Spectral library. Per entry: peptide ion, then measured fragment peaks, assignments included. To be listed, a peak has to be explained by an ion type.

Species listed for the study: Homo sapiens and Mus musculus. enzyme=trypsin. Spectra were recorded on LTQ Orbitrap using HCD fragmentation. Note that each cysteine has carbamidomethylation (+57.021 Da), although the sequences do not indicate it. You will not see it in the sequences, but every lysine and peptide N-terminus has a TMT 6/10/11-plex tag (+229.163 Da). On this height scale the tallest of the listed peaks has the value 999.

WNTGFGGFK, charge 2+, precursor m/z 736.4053
-----
120.081 <89> "imm(F)"
159.091 <52> "imm(W)"
230.170 <999> "cleaved tag"
376.276 <203> "y1"
388.254 <111> "a1"
416.249 <135> "b1"
502.297 <30> "a2"
523.344 <48> "y2"
530.292 <114> "b2"
580.366 <76> "y3"
603.345 <60> "a3"
631.339 <52> "b3"
637.387 <159> "y4"
688.362 <103> "b4"
727.893 <27> "precursor-NH3(2+)"
784.454 <54> "y5"
807.436 <71> "a5"
835.430 <49> "b5"
841.476 <128> "y6"
892.454 <42> "b6"
942.525 <104> "y7"
949.473 <46> "b7"
1039.539 <40> "y8-NH3"
1056.567 <129> "y8"
1068.544 <52> "a8"
1096.545 <31> "b8"
-----
Estimated probability: 99%

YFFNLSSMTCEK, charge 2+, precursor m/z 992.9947
-----
120.081 <216> "imm(F)"
136.075 <43> "imm(Y)"
230.170 <999> "cleaved tag"
365.238 <109> "a1"
376.275 <387> "y1"
393.233 <206> "b1"
505.318 <148> "y2"
512.306 <54> "a2"
540.300 <145> "b2"
659.373 <50> "a3"
665.346 <52> "y3"
687.368 <72> "b3"
766.393 <48> "y4"
773.416 <33> "a4"
801.410 <155> "b4"
886.498 <27> "a5"
897.433 <28> "y5"
914.496 <32> "b5"
984.467 <39> "y6"
1001.523 <38> "b6"
1070.545 <26> "b7-H2O"
1071.494 <59> "y7"
1088.558 <25> "b7"
1184.580 <35> "y8"
1298.619 <25> "y9"
-----
Estimated probability: 99%

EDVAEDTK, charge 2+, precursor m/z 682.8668
-----
187.107 <21> "internal DV-CO"
199.071 <15> "internal DT-H2O"
201.087 <18> "internal AE"
215.102 <21> "internal DV"
217.081 <17> "internal DT"
230.170 <865> "cleaved tag"
245.076 <18> "internal ED"
316.113 <22> "internal AED"
331.218 <149> "a1"
359.213 <193> "b1"
376.276 <207> "y1"
459.313 <24> "y2-H2O"
474.240 <999> "b2"
477.323 <598> "y2"
545.314 <93> "a3"
573.308 <286> "b3"
574.340 <14> "y3-H2O"
592.350 <130> "y3"
616.350 <40> "a4"
644.345 <214> "b4"
673.863 <25> "precursor-H2O(2+)"
703.382 <29> "y4-H2O"
721.392 <113> "y4"
745.393 <58> "a5"
773.387 <170> "b5"
792.430 <180> "y5"
870.405 <22> "b6-H2O"
888.414 <482> "b6"
891.498 <170> "y6"
961.465 <17> "a7"
971.448 <15> "b7-H2O"
989.462 <62> "b7"
1006.523 <85> "y7"
-----
Estimated probability: 99%